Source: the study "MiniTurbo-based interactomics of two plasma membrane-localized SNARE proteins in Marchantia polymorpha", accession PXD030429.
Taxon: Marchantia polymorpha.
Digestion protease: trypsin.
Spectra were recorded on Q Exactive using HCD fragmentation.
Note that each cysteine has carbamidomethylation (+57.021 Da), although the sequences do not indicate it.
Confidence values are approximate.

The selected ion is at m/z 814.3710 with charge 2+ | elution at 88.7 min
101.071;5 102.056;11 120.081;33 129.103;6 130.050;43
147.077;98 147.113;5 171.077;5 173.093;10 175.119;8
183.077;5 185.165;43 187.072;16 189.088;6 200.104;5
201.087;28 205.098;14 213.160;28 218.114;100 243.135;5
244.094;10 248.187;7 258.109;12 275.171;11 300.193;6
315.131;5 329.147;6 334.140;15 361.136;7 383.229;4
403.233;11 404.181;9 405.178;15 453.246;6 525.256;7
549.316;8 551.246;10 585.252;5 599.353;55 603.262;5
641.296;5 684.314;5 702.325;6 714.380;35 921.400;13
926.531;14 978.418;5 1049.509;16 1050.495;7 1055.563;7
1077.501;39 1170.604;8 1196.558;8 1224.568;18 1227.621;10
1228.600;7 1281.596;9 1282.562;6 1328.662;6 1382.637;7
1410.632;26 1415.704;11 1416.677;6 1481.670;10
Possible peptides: {"SSSAGPRYDGVFGEAQ": "90%"}
Mods: none
Chemical formula: C69H102N20O26
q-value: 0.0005
Taxon: Marchantia polymorpha
Neutral mass: 1626.727 Da
Peptide ends: one end was not made by the enzyme
Assignments:
147.077 y1+
218.114 y2+
404.181 y4+
551.246 y5+
921.400 b9+
978.418 b10+
1077.501 b11+
1224.568 b12+
1281.596 b13+
641.296 b13++
1410.632 b14+
1481.670 b15+
130.050 y1-NH3+
200.104 y2-H2O+
201.087 y2-NH3+
329.147 y3-H2O+
244.094 b3-H2O+
315.131 b4-H2O+
1049.509 a11+
1382.637 a14+
187.072 GE internal
205.098 FG internal
258.109 GEA internal
334.140 FGE internal
405.178 FGEA internal
101.071 immonium Q
102.056 immonium E
120.081 immonium F